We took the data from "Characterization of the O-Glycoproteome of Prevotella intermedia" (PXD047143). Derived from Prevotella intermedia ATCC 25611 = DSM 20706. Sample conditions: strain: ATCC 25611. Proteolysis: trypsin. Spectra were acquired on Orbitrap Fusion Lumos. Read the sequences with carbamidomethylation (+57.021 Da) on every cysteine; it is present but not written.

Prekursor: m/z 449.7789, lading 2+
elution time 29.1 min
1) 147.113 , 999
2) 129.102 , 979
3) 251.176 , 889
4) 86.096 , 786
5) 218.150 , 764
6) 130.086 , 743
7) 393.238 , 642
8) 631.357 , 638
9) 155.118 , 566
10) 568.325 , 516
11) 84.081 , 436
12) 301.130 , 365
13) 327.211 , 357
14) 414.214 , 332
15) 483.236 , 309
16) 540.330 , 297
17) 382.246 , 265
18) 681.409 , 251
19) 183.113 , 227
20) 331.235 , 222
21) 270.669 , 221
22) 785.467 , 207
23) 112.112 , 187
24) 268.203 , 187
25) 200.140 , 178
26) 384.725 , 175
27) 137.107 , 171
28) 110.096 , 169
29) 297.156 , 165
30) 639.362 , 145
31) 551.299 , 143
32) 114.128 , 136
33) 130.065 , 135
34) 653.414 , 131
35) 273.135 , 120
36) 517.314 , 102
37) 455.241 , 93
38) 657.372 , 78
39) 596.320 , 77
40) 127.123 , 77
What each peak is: none
First choice: unidentified